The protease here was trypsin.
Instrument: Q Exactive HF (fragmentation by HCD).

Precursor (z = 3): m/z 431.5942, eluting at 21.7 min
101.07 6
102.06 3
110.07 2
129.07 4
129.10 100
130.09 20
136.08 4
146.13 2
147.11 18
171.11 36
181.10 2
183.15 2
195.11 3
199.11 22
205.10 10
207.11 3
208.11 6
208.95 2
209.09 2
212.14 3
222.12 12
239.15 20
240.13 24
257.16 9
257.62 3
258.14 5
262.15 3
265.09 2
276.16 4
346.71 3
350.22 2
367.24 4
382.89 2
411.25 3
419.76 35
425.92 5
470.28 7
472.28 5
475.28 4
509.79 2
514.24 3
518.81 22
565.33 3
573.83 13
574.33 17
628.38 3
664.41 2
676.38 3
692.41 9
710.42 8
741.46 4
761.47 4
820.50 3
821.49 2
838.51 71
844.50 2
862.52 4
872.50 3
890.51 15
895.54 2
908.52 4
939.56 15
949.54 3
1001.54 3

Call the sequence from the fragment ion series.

Charge 3+ and m/z 431.5942 put the neutral mass of the precursor at 1291.761 Da.

Beginning at water plus a proton (19.018), read the y ions from the C-terminus:
y1 147.11: +128.09 = K
y2 276.16: +129.05 = E
y4 472.28: +196.12 = possibly P + V
y5 628.38: +156.10 = R
y6 741.46: +113.08 = L/I
y7 838.51: +97.05 = P
y8 939.56: +101.05 = T
What is left from the last y ion to MH+: 353.21 = residues left unassigned

b ladder, starting at 1.007 for a proton, read from the N-terminus:
b2 257.16: +256.15 = possibly K + Q
b(n) 821.49: +564.33 = residues left unassigned

From b 257.16, y 939.56 and the neutral mass: 97.06 = P

The steps fix <256.15>PTPLR<196.12>EK, where a mass stands for residues that they leave open. Any L could be I.

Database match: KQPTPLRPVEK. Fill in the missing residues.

256.15 = KQ (calculated 256.154)
196.12 = PV (calculated 196.121)
Whole peptide: calculated 1291.761 Da, measured 1291.761.

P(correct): 0.99
Marked peaks:
imm(Q): 101.07
imm(E): 102.06
y1-H2O: 129.10
y1-NH3: 130.09
y1: 147.11
internal-PT-CO: 171.11
internal-PT-H2O: 181.10
internal-PT: 199.11
b2-H2O: 239.15
b2-NH3: 240.13
b2: 257.16
y2-H2O: 258.14
y2: 276.16
internal-PLR: 367.24
b7^2+: 411.25
y7^2+: 419.76
prec-NH3^3+: 425.92
y8^2+: 470.28
y4: 472.28
y9^2+: 518.81
b10^2+: 573.83
y10-NH3^2+: 574.33
y5: 628.38
internal-PLRPVE: 692.41
y6: 741.46
y7-H2O: 820.50
b7: 821.49
y7: 838.51
y8: 939.56